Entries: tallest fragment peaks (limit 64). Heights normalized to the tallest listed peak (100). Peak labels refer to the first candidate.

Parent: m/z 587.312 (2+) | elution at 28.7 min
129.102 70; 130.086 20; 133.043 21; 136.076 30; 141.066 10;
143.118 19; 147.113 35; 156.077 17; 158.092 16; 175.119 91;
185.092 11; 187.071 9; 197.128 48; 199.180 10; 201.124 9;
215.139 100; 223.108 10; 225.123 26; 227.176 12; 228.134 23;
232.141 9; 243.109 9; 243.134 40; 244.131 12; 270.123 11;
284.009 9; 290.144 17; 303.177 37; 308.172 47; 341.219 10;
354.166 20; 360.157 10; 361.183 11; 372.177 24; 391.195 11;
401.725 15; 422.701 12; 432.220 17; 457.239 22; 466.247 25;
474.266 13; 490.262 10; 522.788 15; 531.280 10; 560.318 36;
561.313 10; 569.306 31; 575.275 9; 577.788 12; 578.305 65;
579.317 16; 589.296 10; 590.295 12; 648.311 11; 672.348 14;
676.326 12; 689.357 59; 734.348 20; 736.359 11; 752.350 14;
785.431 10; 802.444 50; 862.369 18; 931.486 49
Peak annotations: 158.092 y1-NH3, 175.119 y1, 215.139 a2, 225.123 b2-H2O, 243.134 b2, 303.177 y2, 354.166 b3-H2O, 372.177 b3, 401.725 y6++, 432.220 y3, 457.239 y7-H2O++, 466.247 y7++, 522.788 y8++, 560.318 y4, 578.305 prec-H2O++, 689.357 y5, 802.444 y6, 931.486 y7
Sequences that fit:
1) ELELQ[+0.9840]KEQR (confidence 99%)
PTMs: deamidation on Q5; Monoisotopic mass: 1172.6037 Da; Explained intensity: 48%; Bond coverage: 8 of 8; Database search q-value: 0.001; Species: Homo sapiens

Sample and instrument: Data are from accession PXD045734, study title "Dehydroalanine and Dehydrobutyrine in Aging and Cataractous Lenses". Sample from Homo sapiens. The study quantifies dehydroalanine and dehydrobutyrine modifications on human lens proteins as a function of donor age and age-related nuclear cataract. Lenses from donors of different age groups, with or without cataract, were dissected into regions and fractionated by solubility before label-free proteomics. Experimental condition: material: lens fiber cells; extract: urea-insoluble fraction; lens region: outer nucleus. Digestion enzyme: trypsin. The mass spectrometer used was Q Exactive, with HCD as the fragmentation method.